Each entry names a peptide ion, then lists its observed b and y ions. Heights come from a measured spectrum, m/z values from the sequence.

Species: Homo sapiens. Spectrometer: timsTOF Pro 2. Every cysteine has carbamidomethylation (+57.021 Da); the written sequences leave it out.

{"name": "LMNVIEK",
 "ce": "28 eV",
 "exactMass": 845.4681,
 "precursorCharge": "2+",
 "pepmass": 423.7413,
 "msms": [[245.132,24.5,"b2"],[276.155,46.0,"y2"],[359.175,29.4,"b3"],[389.239,54.0,"y3"],[458.243,30.7,"b4"],[488.308,31.9,"y4"],[602.351,100.0,"y5"],[733.391,58.9,"y6"]]}

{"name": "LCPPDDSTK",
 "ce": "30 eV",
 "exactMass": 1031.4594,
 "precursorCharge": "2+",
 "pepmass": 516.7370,
 "msms": [[274.122,28.8,"b2"],[335.193,30.0,"y3"],[565.246,33.7,"y5"],[662.299,83.7,"y6"],[759.352,100.0,"y7"]]}

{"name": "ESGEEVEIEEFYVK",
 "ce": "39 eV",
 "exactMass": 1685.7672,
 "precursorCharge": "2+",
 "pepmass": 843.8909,
 "msms": [[403.146,100.0,"b4"],[556.313,18.3,"y4"],[631.257,16.7,"b6"],[685.356,40.0,"y5"],[760.300,43.3,"b7"],[1056.525,75.0,"y8"],[1131.469,56.7,"b10"],[1155.593,40.0,"y9"]]}

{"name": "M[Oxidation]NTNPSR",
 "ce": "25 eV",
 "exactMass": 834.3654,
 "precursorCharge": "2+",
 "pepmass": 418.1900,
 "msms": [[262.086,94.2,"b2"],[262.151,73.1,"y2"],[359.204,98.1,"y3"],[363.133,70.2,"b3"],[473.247,100.0,"y4"],[477.176,26.0,"b4"],[574.294,47.1,"y5"],[688.337,66.4,"y6"]]}

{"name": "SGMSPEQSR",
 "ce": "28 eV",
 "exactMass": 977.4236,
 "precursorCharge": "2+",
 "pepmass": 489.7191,
 "msms": [[262.151,20.9,"y2"],[276.101,17.4,"b3"],[363.133,24.4,"b4"],[390.210,53.5,"y3"],[519.252,17.4,"y4"],[616.305,100.0,"y5"],[703.337,54.6,"y6"],[834.377,12.8,"y7"],[891.399,13.4,"y8"]]}

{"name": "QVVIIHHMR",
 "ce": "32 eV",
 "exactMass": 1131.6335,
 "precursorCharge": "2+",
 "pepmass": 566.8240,
 "msms": [[327.203,31.2,"b3"],[443.218,13.7,"y3"],[580.277,100.0,"y4"],[693.361,81.2,"y5"],[806.445,33.7,"y6"],[905.514,30.0,"y7"]]}

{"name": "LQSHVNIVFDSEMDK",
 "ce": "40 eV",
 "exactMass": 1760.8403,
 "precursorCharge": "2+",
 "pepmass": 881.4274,
 "msms": [[262.140,78.0,"y2"],[329.182,50.0,"b3"],[393.180,88.0,"y3"],[466.241,42.0,"b4"],[565.309,100.0,"b5"],[609.255,22.0,"y5"],[679.352,20.0,"b6"],[724.282,26.0,"y6"],[792.436,44.0,"b7"],[871.350,68.0,"y7"],[891.505,100.0,"b8"],[970.419,22.0,"y8"],[1197.546,100.0,"y10"],[1296.614,76.0,"y11"]]}

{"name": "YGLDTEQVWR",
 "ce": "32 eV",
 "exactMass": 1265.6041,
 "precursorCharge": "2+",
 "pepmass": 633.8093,
 "msms": [[221.092,100.0,"b2"],[334.176,23.1,"b3"],[361.198,72.7,"y2"],[449.203,88.4,"b4"],[460.267,34.7,"y3"],[550.251,18.2,"b5"],[588.325,29.8,"y4"],[717.368,95.0,"y5"],[807.352,19.8,"b7"],[818.416,55.4,"y6"],[906.420,22.3,"b8"],[933.442,64.5,"y7"],[1046.526,8.3,"y8"],[1103.548,19.0,"y9"]]}

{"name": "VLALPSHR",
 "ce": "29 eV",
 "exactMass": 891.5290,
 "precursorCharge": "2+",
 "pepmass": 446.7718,
 "msms": [[213.160,16.0,"b2"],[284.197,29.7,"b3"],[312.178,10.2,"y2"],[399.210,12.3,"y3"],[496.263,85.8,"y4"],[609.347,40.1,"y5"],[680.384,100.0,"y6"],[793.468,18.4,"y7"]]}

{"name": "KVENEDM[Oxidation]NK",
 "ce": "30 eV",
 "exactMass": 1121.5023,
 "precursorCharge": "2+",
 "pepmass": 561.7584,
 "msms": [[408.191,100.0,"y3"],[523.218,36.8,"y4"],[652.261,16.2,"y5"],[715.326,16.2,"b6"],[766.304,33.8,"y6"],[895.346,55.9,"y7"],[994.415,14.7,"y8"]]}

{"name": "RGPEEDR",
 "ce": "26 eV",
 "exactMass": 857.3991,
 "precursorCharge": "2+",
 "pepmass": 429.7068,
 "msms": [[214.130,5.1,"b2"],[290.146,45.6,"y2"],[311.183,2.6,"b3"],[419.188,32.4,"y3"],[440.225,46.9,"b4"],[548.231,13.4,"y4"],[569.268,53.8,"b5"],[645.284,47.8,"y5"],[684.295,76.0,"b6"],[702.305,100.0,"y6"]]}

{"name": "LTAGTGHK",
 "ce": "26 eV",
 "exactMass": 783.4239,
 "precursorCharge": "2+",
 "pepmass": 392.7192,
 "msms": [[284.172,67.9,"y2"],[341.193,71.4,"y3"],[442.241,19.0,"y4"],[499.262,100.0,"y5"],[570.299,90.5,"y6"],[671.347,70.2,"y7"]]}